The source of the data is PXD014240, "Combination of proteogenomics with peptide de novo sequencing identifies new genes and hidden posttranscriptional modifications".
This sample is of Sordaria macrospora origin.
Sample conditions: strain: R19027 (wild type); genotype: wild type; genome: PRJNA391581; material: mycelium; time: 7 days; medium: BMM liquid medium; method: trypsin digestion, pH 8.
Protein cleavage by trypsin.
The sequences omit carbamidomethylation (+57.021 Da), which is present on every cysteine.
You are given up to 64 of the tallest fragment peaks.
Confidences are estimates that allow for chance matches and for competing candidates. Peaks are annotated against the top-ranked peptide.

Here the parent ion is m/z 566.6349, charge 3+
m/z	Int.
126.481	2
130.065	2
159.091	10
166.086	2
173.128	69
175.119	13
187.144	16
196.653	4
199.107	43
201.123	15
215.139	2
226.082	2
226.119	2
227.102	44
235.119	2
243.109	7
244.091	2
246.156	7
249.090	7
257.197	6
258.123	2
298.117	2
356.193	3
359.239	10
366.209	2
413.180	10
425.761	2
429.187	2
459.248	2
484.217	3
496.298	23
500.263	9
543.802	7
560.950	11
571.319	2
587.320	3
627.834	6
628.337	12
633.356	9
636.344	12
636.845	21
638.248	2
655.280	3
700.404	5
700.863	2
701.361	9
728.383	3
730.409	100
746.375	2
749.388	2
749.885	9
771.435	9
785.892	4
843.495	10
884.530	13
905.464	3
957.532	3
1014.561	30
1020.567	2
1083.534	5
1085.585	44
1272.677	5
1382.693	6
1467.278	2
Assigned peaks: [(175.119, "y_1 +R"), (246.156, "y_2 +A"), (359.239, "y_3 +I"), (496.298, "y_4 +H"), (633.356, "y_5 +H"), (730.409, "y_6 +P"), (843.495, "y_7 +L"), (957.532, "y_8 +N"), (1014.561, "y_9 +G"), (1085.585, "y_10 +A"), (636.344, "y_11^2 +W"), (700.863, "y_12^2 +E"), (749.388, "y_13^2 +P"), (201.123, "b_2 +SI"), (627.834, "y_11-17^2"), (1382.693, "y_12-18"), (173.128, "a_2"), (560.950, "p-17^3"), (199.107, "int PE-28"), (227.102, "int PE"), (235.119, "int PH"), (243.109, "int AGN"), (258.123, "int WA"), (356.193, "int AGNL"), (413.180, "int PEW"), (429.187, "int WAGN"), (459.248, "int HHIA"), (484.217, "int PEWA"), (655.280, "int PEWAGN"), (159.091, "imm(W)")]
Best candidate: SIPEWAGNLPHHIAR (99%)
Precursor error: +1.8 ppm; Explained intensity: 73%; Bond coverage: 13 of 14; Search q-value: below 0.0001; Protein's organism: Sordaria macrospora; Order not shown by the fragments: S1-I2